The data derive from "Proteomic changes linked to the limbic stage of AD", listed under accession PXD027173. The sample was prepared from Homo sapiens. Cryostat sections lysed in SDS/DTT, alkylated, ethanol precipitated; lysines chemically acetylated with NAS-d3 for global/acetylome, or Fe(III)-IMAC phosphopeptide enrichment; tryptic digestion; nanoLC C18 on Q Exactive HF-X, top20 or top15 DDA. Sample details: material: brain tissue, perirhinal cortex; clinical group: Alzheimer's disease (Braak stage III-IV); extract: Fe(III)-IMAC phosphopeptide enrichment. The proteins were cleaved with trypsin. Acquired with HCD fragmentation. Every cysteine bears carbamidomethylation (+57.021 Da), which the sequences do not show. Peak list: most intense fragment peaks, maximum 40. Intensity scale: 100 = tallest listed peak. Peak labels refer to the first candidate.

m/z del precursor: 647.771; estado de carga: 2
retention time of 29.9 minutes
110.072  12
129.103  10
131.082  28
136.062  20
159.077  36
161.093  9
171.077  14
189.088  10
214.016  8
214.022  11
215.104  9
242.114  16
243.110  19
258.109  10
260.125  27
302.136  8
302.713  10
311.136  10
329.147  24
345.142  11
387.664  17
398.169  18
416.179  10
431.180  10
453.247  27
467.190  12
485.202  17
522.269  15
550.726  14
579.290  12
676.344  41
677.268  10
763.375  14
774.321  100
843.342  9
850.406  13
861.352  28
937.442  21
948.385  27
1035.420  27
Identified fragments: 243.110 -> y2, 453.247 -> y4, 677.268 -> y6, 774.321 -> y7, 387.664 -> y7^2+, 861.352 -> y8, 431.180 -> y8^2+, 948.385 -> y9, 1035.420 -> y10, 159.077 -> b2, 260.125 -> b3, 522.269 -> y5-98, 579.290 -> y6-98, 676.344 -> y7-98, 763.375 -> y8-98, 843.342 -> y8-18, 850.406 -> y9-98, 937.442 -> y10-98, 242.114 -> b3-18, 329.147 -> b4-18, 416.179 -> b5-18, 131.082 -> a2, 161.093 -> TS-28 internal, 171.077 -> TS-18 internal, 189.088 -> TS internal, 110.072 -> immonium H
Putative peptide: SATSSSPGS[Phospho]PLHS
Posterior probability: 0.50
Other contenders: SATSSSPGS[Phospho]PIHS (0.50)
Mass alone cannot separate the I and L versions.